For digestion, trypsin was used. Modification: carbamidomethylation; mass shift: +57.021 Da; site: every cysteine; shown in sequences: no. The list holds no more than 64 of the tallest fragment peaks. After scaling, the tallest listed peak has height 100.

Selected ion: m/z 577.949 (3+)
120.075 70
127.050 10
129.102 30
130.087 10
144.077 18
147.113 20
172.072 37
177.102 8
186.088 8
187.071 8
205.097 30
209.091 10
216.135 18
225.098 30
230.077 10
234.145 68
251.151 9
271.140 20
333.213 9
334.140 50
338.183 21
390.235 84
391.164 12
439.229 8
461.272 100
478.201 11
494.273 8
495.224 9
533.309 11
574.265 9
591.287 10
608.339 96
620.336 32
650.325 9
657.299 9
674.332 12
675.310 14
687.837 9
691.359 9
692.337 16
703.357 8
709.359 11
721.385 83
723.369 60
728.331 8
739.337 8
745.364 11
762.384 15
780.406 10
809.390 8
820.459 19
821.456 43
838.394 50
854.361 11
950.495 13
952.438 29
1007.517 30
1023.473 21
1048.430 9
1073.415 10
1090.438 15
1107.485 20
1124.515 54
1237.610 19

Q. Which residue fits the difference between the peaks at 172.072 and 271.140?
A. Taking the difference yields 99.068, in agreement with valine (V), residue mass 99.068.

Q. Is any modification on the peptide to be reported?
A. Negative.

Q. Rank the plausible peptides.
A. NGVSHLTANDDFAGVSK
How sure: confident

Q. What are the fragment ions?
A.
ion	m/z
y1-H2O	129.102
y1-NH3	130.087
a2	144.077
y1	147.113
b2	172.072
internal AN	186.088
y2-H2O	216.135
internal SH	225.098
internal ND	230.077
y2	234.145
internal HL	251.151
b3	271.140
y3	333.213
internal DFA	334.140
internal SHL	338.183
y4	390.235
internal DFAG	391.164
internal SHLT	439.229
y5	461.272
b5-NH3	478.201
b6-NH3	591.287
y6	608.339
y13++	687.837
b7-H2O	691.359
b7-NH3	692.337
b7	709.359
y7	723.369
b8-H2O	762.384
b8	780.406
y16++	809.390
y8	838.394
y9	952.438
y10	1023.473
y12	1237.610

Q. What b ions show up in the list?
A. b2, b3, b7 and b8.

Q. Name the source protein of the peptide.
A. Biotin carboxylase (SMACR_09567, A0A8S8ZG96), residues 1809 to 1825.

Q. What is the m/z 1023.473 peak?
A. Peak m/z 1023.473 -> y10: the last 10 residues (ANDDFAGVSK), charge 1+.

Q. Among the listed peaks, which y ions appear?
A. y1, y2, y3, y4, y5, y6, y7, y8, y9, y10, y12, y13 and y16.